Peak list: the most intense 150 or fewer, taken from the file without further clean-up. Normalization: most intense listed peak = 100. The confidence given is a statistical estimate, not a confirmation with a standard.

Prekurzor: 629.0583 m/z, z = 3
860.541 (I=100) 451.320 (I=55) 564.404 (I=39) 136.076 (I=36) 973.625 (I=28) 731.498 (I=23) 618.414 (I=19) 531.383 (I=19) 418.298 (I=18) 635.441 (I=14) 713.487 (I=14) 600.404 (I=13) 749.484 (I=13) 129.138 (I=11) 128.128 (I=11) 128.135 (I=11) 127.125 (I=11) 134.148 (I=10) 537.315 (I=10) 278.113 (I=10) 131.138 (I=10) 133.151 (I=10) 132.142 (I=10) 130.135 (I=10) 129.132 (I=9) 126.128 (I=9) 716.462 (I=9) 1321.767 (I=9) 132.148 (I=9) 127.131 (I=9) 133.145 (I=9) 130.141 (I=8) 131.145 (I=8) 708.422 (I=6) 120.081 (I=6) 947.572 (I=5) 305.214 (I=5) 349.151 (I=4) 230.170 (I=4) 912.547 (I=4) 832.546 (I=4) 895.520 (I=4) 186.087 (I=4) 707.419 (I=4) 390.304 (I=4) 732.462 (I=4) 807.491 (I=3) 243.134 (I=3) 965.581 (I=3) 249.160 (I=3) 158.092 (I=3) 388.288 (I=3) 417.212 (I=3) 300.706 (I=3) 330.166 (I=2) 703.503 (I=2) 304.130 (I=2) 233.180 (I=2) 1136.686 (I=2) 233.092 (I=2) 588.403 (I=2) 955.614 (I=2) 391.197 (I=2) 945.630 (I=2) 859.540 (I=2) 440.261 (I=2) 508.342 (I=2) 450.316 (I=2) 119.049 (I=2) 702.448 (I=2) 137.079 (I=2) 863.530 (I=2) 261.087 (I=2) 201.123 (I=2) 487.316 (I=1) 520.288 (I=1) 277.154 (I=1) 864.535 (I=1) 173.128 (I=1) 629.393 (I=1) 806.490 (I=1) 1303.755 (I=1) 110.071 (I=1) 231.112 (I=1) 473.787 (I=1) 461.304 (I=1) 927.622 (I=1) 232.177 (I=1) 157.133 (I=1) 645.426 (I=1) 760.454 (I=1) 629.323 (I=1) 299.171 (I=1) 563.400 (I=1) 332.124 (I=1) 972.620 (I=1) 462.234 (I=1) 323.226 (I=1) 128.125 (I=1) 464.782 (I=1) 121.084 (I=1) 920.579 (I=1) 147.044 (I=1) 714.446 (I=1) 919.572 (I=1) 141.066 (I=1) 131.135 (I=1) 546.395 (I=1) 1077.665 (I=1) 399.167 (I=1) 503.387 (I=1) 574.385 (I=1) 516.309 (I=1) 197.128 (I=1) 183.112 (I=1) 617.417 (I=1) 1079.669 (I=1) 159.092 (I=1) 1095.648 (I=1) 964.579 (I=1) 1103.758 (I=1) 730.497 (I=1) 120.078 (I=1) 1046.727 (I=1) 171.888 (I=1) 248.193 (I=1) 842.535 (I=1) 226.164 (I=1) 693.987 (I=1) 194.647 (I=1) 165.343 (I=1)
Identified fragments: [(451.320, "y1 +K(+304.21)"), (226.164, "y1 2+"), (564.404, "y2 +L"), (635.441, "y3 +A"), (749.484, "y4 +N"), (912.547, "y5 +Y"), (418.298, "b1 +(+304.21)-I"), (531.383, "b2 +I"), (618.414, "b3 +S"), (731.498, "b4 +L"), (860.541, "b5 +E"), (973.625, "b6 +I"), (1136.686, "b7 +Y"), (1321.767, "b9 +NA"), (546.395, "y2-H2O"), (732.462, "y4-NH3"), (895.520, "y5-NH3"), (600.404, "b3-H2O"), (713.487, "b4-H2O"), (842.535, "b5-H2O"), (955.614, "b6-H2O"), (1303.755, "b9-H2O"), (390.304, "a1"), (503.387, "a2"), (703.503, "a4"), (832.546, "a5"), (945.630, "a6"), (158.092, "NA-CO internal"), (173.128, "IS-CO internal"), (183.112, "IS-H2O internal"), (186.087, "NA internal"), (201.123, "IS internal"), (243.134, "LE internal"), (249.160, "IY-CO internal"), (277.154, "IY internal"), (278.113, "YN internal"), (299.171, "NAL internal"), (330.166, "SLE internal"), (349.151, "YNA internal"), (391.197, "IYN internal"), (462.234, "IYNA internal"), (136.076, "imm Y"), (305.214, "cleaved tag"), (126.128, "reporter"), (127.125, "reporter"), (127.131, "reporter"), (128.125, "reporter"), (128.128, "reporter"), (128.135, "reporter"), (129.132, "reporter"), (129.138, "reporter"), (130.135, "reporter"), (130.141, "reporter"), (131.135, "reporter"), (131.138, "reporter"), (131.145, "reporter"), (132.142, "reporter"), (132.148, "reporter"), (133.145, "reporter"), (133.151, "reporter"), (134.148, "reporter"), (137.079, "imm Y iso1")]
Possible peptides:
#1 (+304.21)-IISLEIYNALK(+304.21)	0.99
Modified residues: a TMTpro tag on the N-terminus and a TMTpro tag on K11 | Theoretical neutral mass: 1884.1581 Da | Precursor error: -2.7 ppm | Matched intensity: 85% | Measured neutral mass: 1884.153 Da

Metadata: The sample was obtained from Python bivittatus. Sample conditions: material: heart ventricle tissue; mixed: pooled feeding timepoints (TMT multiplex). Digestion was done with trypsin. Measurements were performed with Q Exactive HF-X as the instrument. Fragment m/z values are singly charged equivalents where a charge could be assigned, and as recorded otherwise.